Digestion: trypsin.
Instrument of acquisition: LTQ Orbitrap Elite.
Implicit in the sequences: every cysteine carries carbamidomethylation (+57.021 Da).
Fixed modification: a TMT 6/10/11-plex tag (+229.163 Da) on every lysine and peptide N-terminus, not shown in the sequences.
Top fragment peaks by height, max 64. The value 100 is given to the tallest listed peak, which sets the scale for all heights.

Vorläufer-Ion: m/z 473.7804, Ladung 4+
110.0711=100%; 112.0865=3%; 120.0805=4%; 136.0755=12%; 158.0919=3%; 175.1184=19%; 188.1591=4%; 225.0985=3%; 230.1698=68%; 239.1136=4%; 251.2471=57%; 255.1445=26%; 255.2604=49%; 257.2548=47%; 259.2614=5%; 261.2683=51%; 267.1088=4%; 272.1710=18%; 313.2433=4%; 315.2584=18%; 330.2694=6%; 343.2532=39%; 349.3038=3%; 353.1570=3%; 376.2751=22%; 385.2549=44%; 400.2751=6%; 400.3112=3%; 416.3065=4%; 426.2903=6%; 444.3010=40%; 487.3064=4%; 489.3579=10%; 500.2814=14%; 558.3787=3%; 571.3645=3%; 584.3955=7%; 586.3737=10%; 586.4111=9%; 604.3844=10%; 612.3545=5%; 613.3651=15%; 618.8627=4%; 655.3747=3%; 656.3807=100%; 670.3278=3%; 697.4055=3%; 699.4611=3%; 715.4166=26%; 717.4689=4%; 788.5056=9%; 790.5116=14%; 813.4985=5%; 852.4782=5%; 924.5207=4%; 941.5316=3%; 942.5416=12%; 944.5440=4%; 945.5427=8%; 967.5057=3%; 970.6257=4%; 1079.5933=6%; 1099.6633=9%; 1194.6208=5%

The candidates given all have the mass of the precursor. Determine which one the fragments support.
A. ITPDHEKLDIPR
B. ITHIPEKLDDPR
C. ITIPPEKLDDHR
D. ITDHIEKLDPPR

A, peptide ITPDHEKLDIPR.

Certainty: 0.99
Ions assigned: {"110.0711": "immonium H", "656.3807": "b4+", "230.1698": "tag ion", "385.2549": "y3+", "444.3010": "b2+", "343.2532": "b1+", "715.4166": "int(EKLD)", "255.1445": "y2-NH3+", "175.1184": "y1+", "272.1710": "y2+", "315.2584": "a1+", "613.3651": "y5+", "500.2814": "y4+", "586.3737": "int(KLD)", "1099.6633": "y7+", "426.2903": "b2-H2O+", "618.8627": "y8++", "267.1088": "int(HE)", "970.6257": "y6+", "487.3064": "int(EK)", "416.3065": "a2+", "239.1136": "int(HE-CO)", "112.0865": "immonium R-NH3", "158.0919": "y1-NH3+", "699.4611": "int(KLDI)"}